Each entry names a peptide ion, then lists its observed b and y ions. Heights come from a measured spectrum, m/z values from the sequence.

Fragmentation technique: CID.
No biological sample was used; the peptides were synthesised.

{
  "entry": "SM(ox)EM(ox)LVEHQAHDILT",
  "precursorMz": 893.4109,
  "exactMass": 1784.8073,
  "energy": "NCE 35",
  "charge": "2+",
  "msms": [[346.23, 14, "y3"], [364.12, 29, "b3"], [399.21, 3, "y7++"], [461.26, 34, "y4"], [495.21, 6, "b8++"], [511.15, 52, "b4"], [532.26, 20, "y9++"], [559.24, 9, "b9++"], [594.75, 24, "b10++"], [598.32, 290, "y5"], [624.24, 86, "b5"], [638.34, 11, "y11++"], [663.28, 519, "b11++"], [669.36, 90, "y6"], [711.86, 327, "y12++"], [720.80, 3538, "b12++"], [723.31, 182, "b6"], [776.38, 217, "y13++"], [777.34, 7363, "b13++"], [797.42, 140, "y7"], [833.88, 10000, "b14++"], [852.35, 611, "b7"], [934.47, 355, "y8"], [989.41, 195, "b8"], [1063.52, 443, "y9"], [1117.47, 206, "b9"], [1162.59, 200, "y10"], [1188.50, 638, "b10"], [1275.67, 77, "y11"], [1325.56, 269, "b11"], [1422.70, 49, "y12"], [1440.59, 74, "b12"], [1551.75, 31, "y13"], [1553.67, 16, "b13"]]
}

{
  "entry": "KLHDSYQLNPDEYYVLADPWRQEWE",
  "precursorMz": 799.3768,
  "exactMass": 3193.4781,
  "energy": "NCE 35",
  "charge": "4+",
  "msms": [[242.19, 96, "b2"], [248.79, 20, "b6+++"], [329.17, 117, "b8+++"], [334.14, 1433, "y2"], [367.19, 47, "b9+++"], [374.17, 114, "y5++"], [379.25, 37, "b3"], [437.88, 84, "b11+++"], [463.18, 75, "y3"], [467.21, 108, "y6++"], [480.90, 87, "b12+++"], [493.26, 563, "b8++"], [494.27, 119, "b4"], [515.74, 1953, "y7++"], [535.25, 217, "b13+++"], [550.28, 746, "b9++"], [573.25, 1035, "y8++"], [581.30, 196, "b5"], [591.24, 754, "y4"], [598.81, 153, "b10++"], [608.77, 359, "y9++"], [622.63, 988, "b15+++"], [656.32, 80, "b11++"], [660.32, 3406, "b16+++"], [665.31, 433, "y10++"], [684.00, 2524, "b17+++"], [722.34, 1192, "b18+++"], [744.37, 1294, "b6"], [747.34, 829, "y5"], [868.76, 4048, "b21+++"], [872.43, 393, "b7"], [877.91, 162, "y13++"], [883.90, 2450, "b14++"], [911.44, 4221, "b22+++"], [933.42, 6289, "y6"], [933.44, 6289, "b15++"], [942.43, 152, "y14++"], [985.51, 428, "b8"], [989.98, 2435, "b16++"], [1016.48, 10000, "b24+++"], [1022.80, 364, "y24+++"], [1025.50, 3337, "b17++"], [1030.47, 1660, "y7"], [1048.47, 285, "y16++"], [1083.01, 5093, "b18++"], [1099.55, 406, "b9"], [1131.54, 260, "b19++"], [1145.50, 1038, "y8"], [1196.61, 63, "b10"], [1216.54, 558, "y9"], [1224.58, 192, "b20++"], [1302.63, 1296, "b21++"], [1307.60, 38, "y20++"], [1311.63, 130, "b11"], [1329.62, 39, "y10"], [1366.66, 266, "b22++"], [1428.69, 19, "y11"], [1431.18, 2595, "b23++"], [1533.70, 17, "y24++"], [1591.75, 16, "y12"], [1603.74, 18, "b13"]]
}

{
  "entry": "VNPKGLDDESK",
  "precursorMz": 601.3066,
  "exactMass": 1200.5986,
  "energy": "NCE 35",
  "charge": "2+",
  "msms": [[214.12, 437, "b2"], [234.14, 792, "y2"], [297.12, 5, "y5++"], [305.19, 6, "b6++"], [311.17, 26, "b3"], [363.19, 374, "y3"], [382.18, 2, "y7++"], [420.22, 2, "b8++"], [439.27, 43, "b4"], [446.22, 296, "y8++"], [478.21, 1261, "y4"], [494.75, 10000, "y9++"], [496.29, 177, "b5"], [528.25, 15, "b10++"], [551.77, 1271, "y10++"], [593.24, 324, "y5"], [609.37, 68, "b6"], [706.33, 261, "y6"], [724.40, 815, "b7"], [763.35, 3064, "y7"], [839.43, 535, "b8"], [891.44, 276, "y8"], [968.47, 797, "b9"], [988.49, 3516, "y9"], [1055.50, 123, "b10"], [1102.54, 14, "y10"]]
}

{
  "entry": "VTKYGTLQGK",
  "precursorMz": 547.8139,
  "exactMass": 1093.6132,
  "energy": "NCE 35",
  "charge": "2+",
  "msms": [[201.12, 445, "b2"], [204.13, 580, "y2"], [275.16, 86, "b5++"], [302.18, 8, "y6++"], [329.22, 685, "b3"], [332.19, 423, "y3"], [382.22, 47, "b7++"], [445.28, 542, "y4"], [446.25, 116, "b8++"], [447.76, 9927, "y8++"], [492.28, 2377, "b4"], [498.28, 5806, "y9++"], [603.35, 5557, "y6"], [650.35, 218, "b6"], [763.43, 304, "b7"], [766.41, 10000, "y7"], [891.49, 629, "b8"], [894.50, 2343, "y8"], [948.51, 275, "b9"], [995.55, 274, "y9"]]
}

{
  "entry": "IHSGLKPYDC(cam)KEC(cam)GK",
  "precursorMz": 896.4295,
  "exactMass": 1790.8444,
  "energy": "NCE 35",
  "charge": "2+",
  "msms": [[251.15, 184, "b2"], [338.18, 494, "b3"], [364.16, 1052, "y3"], [367.22, 178, "b7++"], [395.20, 695, "b4"], [448.68, 23, "y7++"], [493.21, 651, "y4"], [506.27, 81, "b9++"], [508.29, 3184, "b5"], [530.22, 11, "y8++"], [586.28, 28, "b10++"], [621.30, 311, "y5"], [636.38, 2686, "b6"], [642.79, 265, "y10++"], [650.33, 69, "b11++"], [699.33, 68, "y11++"], [714.85, 148, "b12++"], [727.84, 405, "y12++"], [733.44, 150, "b7"], [771.36, 3350, "y13++"], [781.33, 5269, "y6"], [794.87, 601, "b13++"], [823.38, 1256, "b14++"], [839.89, 1952, "y14++"], [1011.53, 4404, "b9"], [1059.42, 246, "y8"], [1156.48, 10000, "y9"], [1171.56, 253, "b10"], [1284.57, 1803, "y10"], [1299.65, 893, "b11"], [1397.66, 225, "y11"], [1428.69, 861, "b12"], [1454.68, 755, "y12"], [1541.71, 967, "y13"], [1588.72, 12, "b13"], [1645.75, 9, "b14"]]
}

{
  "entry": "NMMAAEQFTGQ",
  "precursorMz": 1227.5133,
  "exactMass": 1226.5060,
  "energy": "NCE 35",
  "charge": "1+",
  "msms": [[377.13, 329, "b3"], [448.17, 402, "b4"], [452.21, 268, "y4"], [519.21, 890, "b5"], [580.27, 2159, "y5"], [648.25, 2009, "b6"], [709.32, 1498, "y6"], [776.31, 3696, "b7"], [780.35, 2242, "y7"], [851.39, 2069, "y8"], [923.38, 9946, "b8"], [982.43, 3037, "y9"], [1024.42, 10000, "b9"], [1081.44, 6655, "b10"], [1113.47, 735, "y10"]]
}

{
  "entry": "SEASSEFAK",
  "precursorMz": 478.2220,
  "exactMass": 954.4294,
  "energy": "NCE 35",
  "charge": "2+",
  "msms": [[147.11, 110, "y1"], [217.08, 4490, "b2"], [218.15, 400, "y2"], [288.12, 981, "b3"], [291.15, 5, "y5++"], [365.22, 245, "y3"], [370.18, 92, "y7++"], [375.15, 591, "b4"], [434.71, 120, "y8++"], [462.18, 171, "b5"], [494.26, 258, "y4"], [581.29, 959, "y5"], [591.23, 78, "b6"], [668.33, 2600, "y6"], [739.36, 10000, "y7"], [809.33, 210, "b8"], [868.40, 37, "y8"]]
}

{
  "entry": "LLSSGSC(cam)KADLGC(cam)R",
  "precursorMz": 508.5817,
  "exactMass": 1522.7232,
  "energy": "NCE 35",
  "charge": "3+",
  "msms": [[168.08, 1, "y2++"], [175.12, 37, "y1"], [196.59, 5, "y3++"], [227.18, 870, "b2"], [253.13, 23, "y4++"], [310.64, 22, "y5++"], [314.21, 143, "b3"], [335.15, 19, "y2"], [346.16, 19, "y6++"], [392.17, 334, "y3"], [401.24, 50, "b4"], [410.21, 24, "y7++"], [417.21, 22, "b8++"], [452.73, 67, "b9++"], [458.26, 44, "b5"], [490.23, 239, "y8++"], [505.26, 59, "y4"], [510.24, 1, "b10++"], [533.74, 238, "y9++"], [545.29, 23, "b6"], [562.25, 520, "y10++"], [566.79, 184, "b11++"], [595.30, 17, "b12++"], [605.77, 363, "y11++"], [620.28, 163, "y5"], [649.28, 10000, "y12++"], [675.31, 14, "b13++"], [691.32, 63, "y6"], [705.83, 549, "y13++"], [819.41, 6, "y7"], [833.42, 18, "b8"], [904.46, 10, "b9"], [1019.48, 21, "b10"], [1123.50, 1, "y10"]]
}

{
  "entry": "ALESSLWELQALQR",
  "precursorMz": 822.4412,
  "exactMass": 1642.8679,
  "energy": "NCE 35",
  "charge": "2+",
  "msms": [[303.18, 1812, "y2"], [314.17, 132, "b3"], [401.20, 234, "b4"], [416.26, 2415, "y3"], [429.25, 64, "y7++"], [487.30, 7188, "y4"], [488.24, 1154, "b5"], [522.29, 37, "y8++"], [578.83, 41, "y9++"], [601.32, 1357, "b6"], [615.36, 5737, "y5"], [622.34, 48, "y10++"], [665.86, 94, "y11++"], [728.44, 4329, "y6"], [730.38, 678, "y12++"], [787.40, 2081, "b7"], [857.48, 5601, "y7"], [916.44, 2167, "b8"], [1029.53, 3721, "b9"], [1043.56, 10000, "y8"], [1156.65, 1830, "y9"], [1157.58, 4670, "b10"], [1228.62, 2422, "b11"], [1243.68, 825, "y10"], [1330.71, 893, "y11"], [1341.70, 2583, "b12"], [1459.75, 134, "y12"], [1469.76, 1274, "b13"]]
}

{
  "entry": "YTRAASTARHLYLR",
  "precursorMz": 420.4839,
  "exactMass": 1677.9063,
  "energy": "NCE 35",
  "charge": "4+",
  "msms": [[175.12, 141, "y1"], [211.11, 32, "b3++"], [226.14, 43, "y3++"], [246.63, 81, "b4++"], [265.12, 153, "b2"], [282.68, 832, "y4++"], [288.20, 865, "y2"], [310.19, 93, "y7+++"], [325.67, 65, "b6++"], [326.84, 89, "b9+++"], [343.87, 643, "y8+++"], [351.21, 131, "y5++"], [372.88, 1664, "y9+++"], [376.19, 36, "b7++"], [396.56, 246, "y10+++"], [410.22, 165, "b11+++"], [411.71, 7944, "b8++"], [429.26, 111, "y6++"], [451.27, 1246, "y3"], [464.58, 1349, "b12+++"], [464.78, 1349, "y7++"], [472.27, 2393, "y12+++"], [489.76, 432, "b9++"], [492.26, 231, "b4"], [502.27, 54, "b13+++"], [505.95, 10000, "y13+++"], [515.30, 1587, "y8++"], [558.82, 4536, "y9++"], [563.29, 502, "b5"], [564.35, 551, "y4"], [594.34, 173, "y10++"], [614.83, 216, "b11++"], [629.85, 60, "y11++"], [650.33, 150, "b6"], [696.36, 44, "b12++"], [701.41, 64, "y5"], [707.90, 3, "y12++"], [751.37, 20, "b7"], [822.41, 8, "b8"], [978.51, 16, "b9"]]
}

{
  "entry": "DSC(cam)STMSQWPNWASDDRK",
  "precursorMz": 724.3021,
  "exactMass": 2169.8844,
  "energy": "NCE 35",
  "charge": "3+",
  "msms": [[203.07, 92, "b2"], [267.14, 82, "y4++"], [303.21, 297, "y2"], [310.65, 240, "y5++"], [346.17, 556, "y6++"], [363.10, 898, "b3"], [418.24, 303, "y3"], [439.21, 434, "y7++"], [450.13, 426, "b4"], [496.23, 620, "y8++"], [533.27, 771, "y4"], [544.76, 4226, "y9++"], [551.18, 398, "b5"], [620.30, 933, "y5"], [637.80, 4214, "y10++"], [682.22, 4309, "b6"], [701.83, 2485, "y11++"], [745.34, 4656, "y12++"], [769.25, 203, "b7"], [810.86, 6372, "y13++"], [861.39, 4905, "y14++"], [877.42, 306, "y7"], [897.31, 1097, "b8"], [904.90, 10000, "y15++"], [991.46, 353, "y8"], [1012.90, 865, "b17++"], [1083.39, 881, "b9"], [1088.51, 170, "y9"], [1180.44, 156, "b10"], [1274.59, 54, "y10"], [1294.48, 38, "b11"], [1489.68, 31, "y12"], [1551.60, 85, "b13"]]
}

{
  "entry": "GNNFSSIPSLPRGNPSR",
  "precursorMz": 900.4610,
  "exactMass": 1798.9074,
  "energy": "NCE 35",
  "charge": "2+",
  "msms": [[262.15, 127, "y2"], [286.11, 289, "b3"], [359.20, 1373, "y3"], [433.18, 1459, "b4"], [473.25, 1340, "y4"], [492.27, 447, "y9++"], [520.22, 1025, "b5"], [530.27, 3577, "y5"], [540.80, 5156, "y10++"], [597.34, 3540, "y11++"], [607.25, 1160, "b6"], [640.86, 3562, "y12++"], [664.34, 327, "b13++"], [684.37, 5684, "y13++"], [686.37, 2527, "y6"], [720.33, 1533, "b7"], [721.36, 936, "b14++"], [757.91, 3057, "y14++"], [769.89, 2069, "b15++"], [783.42, 3777, "y7"], [813.41, 1768, "b16++"], [814.93, 4714, "y15++"], [817.38, 1497, "b8"], [904.42, 418, "b9"], [983.54, 554, "y9"], [1080.59, 10000, "y10"], [1114.55, 687, "b11"], [1193.67, 947, "y11"], [1270.65, 2590, "b12"], [1280.71, 1055, "y12"], [1327.68, 507, "b13"], [1367.74, 1530, "y13"], [1441.72, 4426, "b14"], [1514.81, 48, "y14"], [1538.77, 360, "b15"], [1625.80, 3442, "b16"]]
}

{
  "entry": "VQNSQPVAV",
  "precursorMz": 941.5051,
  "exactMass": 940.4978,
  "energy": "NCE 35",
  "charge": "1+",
  "msms": [[342.18, 477, "b3"], [385.24, 3428, "y4"], [429.21, 1376, "b4"], [513.30, 523, "y5"], [557.27, 8281, "b5"], [600.34, 496, "y6"], [654.32, 388, "b6"], [714.38, 1229, "y7"], [753.39, 6792, "b7"], [824.43, 10000, "b8"], [842.44, 140, "y8"]]
}

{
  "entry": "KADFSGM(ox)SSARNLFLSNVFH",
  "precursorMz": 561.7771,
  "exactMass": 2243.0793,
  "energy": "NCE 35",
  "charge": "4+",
  "msms": [[200.14, 11, "b2"], [201.61, 65, "y3++"], [258.63, 62, "y4++"], [275.14, 14, "b5++"], [302.15, 774, "y5++"], [303.15, 620, "y2"], [315.17, 68, "b3"], [358.69, 1519, "y6++"], [377.17, 784, "b7++"], [402.21, 446, "y3"], [416.23, 60, "y10+++"], [420.68, 213, "b8++"], [423.53, 186, "b12+++"], [432.22, 333, "y7++"], [439.91, 273, "y11+++"], [461.22, 2522, "b13+++"], [464.20, 192, "b9++"], [468.92, 24, "y12+++"], [497.93, 358, "y13+++"], [510.25, 3396, "b14+++"], [516.26, 1353, "y4"], [545.79, 326, "y9++"], [546.94, 309, "y14+++"], [547.94, 3706, "b15+++"], [549.27, 1309, "b5"], [576.95, 1026, "b16+++"], [577.77, 434, "b11++"], [594.96, 42, "y16+++"], [603.29, 4863, "y5"], [606.29, 507, "b6"], [614.96, 165, "b17+++"], [623.84, 388, "y10++"], [634.79, 1135, "b12++"], [643.98, 95, "y17+++"], [647.99, 939, "b18+++"], [659.36, 687, "y11++"], [682.32, 615, "y18+++"], [691.33, 5098, "b13++"], [702.87, 527, "y12++"], [706.00, 152, "y19+++"], [716.37, 3860, "y6"], [746.39, 1278, "y13++"], [753.32, 163, "b7"], [764.86, 10000, "b14++"], [819.91, 25, "y14++"], [821.41, 2246, "b15++"], [840.36, 92, "b8"], [848.42, 13, "y15++"], [863.44, 282, "y7"], [864.92, 200, "b16++"], [921.94, 335, "b17++"], [927.39, 5, "b9"], [971.48, 18, "b18++"], [1246.67, 5, "y10"]]
}